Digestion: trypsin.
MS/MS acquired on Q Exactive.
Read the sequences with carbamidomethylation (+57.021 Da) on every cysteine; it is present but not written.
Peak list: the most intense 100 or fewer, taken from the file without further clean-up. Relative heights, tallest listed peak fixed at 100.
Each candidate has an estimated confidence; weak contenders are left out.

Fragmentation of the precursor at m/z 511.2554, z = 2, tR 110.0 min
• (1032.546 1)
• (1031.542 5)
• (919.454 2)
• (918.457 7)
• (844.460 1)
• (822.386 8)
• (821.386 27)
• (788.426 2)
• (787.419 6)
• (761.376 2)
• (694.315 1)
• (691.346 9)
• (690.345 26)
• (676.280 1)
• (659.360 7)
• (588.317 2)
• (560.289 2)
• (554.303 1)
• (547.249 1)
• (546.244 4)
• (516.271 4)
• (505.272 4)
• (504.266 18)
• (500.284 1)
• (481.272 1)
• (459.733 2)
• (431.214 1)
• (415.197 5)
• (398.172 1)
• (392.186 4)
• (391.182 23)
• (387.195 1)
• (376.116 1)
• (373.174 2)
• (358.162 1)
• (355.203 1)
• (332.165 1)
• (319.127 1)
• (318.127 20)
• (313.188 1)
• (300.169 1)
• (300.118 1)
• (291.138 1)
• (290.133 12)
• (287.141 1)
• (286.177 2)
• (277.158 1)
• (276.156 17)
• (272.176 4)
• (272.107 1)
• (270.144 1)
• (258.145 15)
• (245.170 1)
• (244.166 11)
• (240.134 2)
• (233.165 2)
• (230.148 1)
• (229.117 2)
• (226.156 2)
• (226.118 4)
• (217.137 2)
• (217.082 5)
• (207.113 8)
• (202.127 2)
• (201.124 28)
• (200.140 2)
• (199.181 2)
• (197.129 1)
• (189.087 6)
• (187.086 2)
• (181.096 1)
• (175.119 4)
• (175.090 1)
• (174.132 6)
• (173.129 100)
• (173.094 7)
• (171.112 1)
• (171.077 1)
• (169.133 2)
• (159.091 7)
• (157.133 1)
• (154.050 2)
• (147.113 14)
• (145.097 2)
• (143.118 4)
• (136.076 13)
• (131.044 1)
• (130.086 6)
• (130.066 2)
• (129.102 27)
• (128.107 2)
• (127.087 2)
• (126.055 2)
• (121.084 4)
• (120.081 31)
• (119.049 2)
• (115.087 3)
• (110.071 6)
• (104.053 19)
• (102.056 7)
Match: SLMWIDEK
Assignment confidence: 99%
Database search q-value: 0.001; Measured neutral mass: 1020.496 Da
Peak labels:
mz,ion
147.113,y1
276.156,y2
391.182,y3
504.266,y4
690.345,y5
821.386,y6
201.124,b2
332.165,b3
129.102,y1-H2O
130.086,y1-NH3
258.145,y2-H2O
373.174,y3-H2O
173.129,a2
229.117,int. ID
272.176,int. WI-CO
290.133,int. MW-CO
300.169,int. WI
318.127,int. MW
358.162,int. IDE
415.197,int. WID
431.214,int. LMW
102.056,immonium E
104.053,immonium M
159.091,immonium W
174.132,a2 13C
202.127,b2 13C
277.158,y2 13C
291.138,int. MW-CO 13C
319.127,int. MW 13C
392.186,y3 13C
505.272,y4 13C
691.346,y5 13C
822.386,y6 13C